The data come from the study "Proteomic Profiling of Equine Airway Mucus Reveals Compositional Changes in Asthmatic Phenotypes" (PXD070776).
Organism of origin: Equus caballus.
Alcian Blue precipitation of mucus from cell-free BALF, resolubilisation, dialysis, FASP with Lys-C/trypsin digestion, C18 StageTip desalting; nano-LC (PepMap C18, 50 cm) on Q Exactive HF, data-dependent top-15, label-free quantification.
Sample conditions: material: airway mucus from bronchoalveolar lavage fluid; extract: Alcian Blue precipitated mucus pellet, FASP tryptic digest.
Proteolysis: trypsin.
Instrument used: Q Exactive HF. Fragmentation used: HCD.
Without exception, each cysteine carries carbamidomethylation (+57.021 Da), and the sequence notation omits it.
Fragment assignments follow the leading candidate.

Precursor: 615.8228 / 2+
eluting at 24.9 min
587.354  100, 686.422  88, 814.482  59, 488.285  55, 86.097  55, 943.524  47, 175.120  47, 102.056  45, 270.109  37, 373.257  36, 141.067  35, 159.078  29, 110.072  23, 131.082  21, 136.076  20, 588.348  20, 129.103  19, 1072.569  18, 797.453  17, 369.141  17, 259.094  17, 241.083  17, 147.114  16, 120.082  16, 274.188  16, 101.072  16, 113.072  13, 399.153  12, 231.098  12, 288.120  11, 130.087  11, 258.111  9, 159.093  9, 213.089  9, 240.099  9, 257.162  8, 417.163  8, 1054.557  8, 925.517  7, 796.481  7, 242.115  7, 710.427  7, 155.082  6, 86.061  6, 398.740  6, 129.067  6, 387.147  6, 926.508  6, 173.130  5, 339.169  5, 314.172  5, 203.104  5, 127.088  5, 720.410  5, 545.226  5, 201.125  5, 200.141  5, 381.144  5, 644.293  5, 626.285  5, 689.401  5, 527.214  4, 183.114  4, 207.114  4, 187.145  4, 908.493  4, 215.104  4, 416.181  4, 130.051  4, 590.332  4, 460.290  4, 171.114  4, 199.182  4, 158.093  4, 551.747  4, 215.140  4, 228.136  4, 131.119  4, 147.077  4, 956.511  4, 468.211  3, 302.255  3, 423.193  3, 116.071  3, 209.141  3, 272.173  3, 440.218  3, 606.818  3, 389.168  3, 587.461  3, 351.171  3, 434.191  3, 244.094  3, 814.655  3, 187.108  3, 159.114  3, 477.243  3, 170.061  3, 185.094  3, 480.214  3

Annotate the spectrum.
y(5) 587.354, y(6) 686.422, y(7) 814.482, y(4) 488.285, y(8) 943.524, y(1) 175.120, Imm-E 102.056, b(3)-18 270.109, y(3) 373.257, b(2)-18 141.067, b(2) 159.078, a(2) 131.082, y(9) 1072.569, y(7)-17 797.453, internal EE 259.094, internal EE-18 241.083, y(2) 274.188, Imm-Q 101.072, b(4)-18 399.153, internal TE 231.098, b(3) 288.120, internal EQ 258.111, internal TE-18 213.089, internal EQ-18 240.099, y(2)-17 257.162, b(4) 417.163, y(9)-18 1054.557, y(8)-18 925.517, y(7)-18^2 398.740, internal VVD 314.172, internal TE-28 203.104, b(5) 545.226, internal QV-28 200.141, b(6) 644.293, b(6)-18 626.285, b(5)-18 527.214, internal VD 215.104, y(1)-17 158.093, internal QV 228.136, precursor-18^2 606.818, a(4) 389.168, internal VD-28 187.108

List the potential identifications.
GTEEQVVDVVR
Confidence: high

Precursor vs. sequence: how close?
Theory gives m/z 615.8199; the error is then +4.8 ppm.

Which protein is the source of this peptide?
Interferon-induced GTP-binding protein Mx1 (MX1, Q28379), residues 255 to 265 (not unique: other genes encoding it, 1).

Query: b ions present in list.
b2, b3, b4, b5 and b6.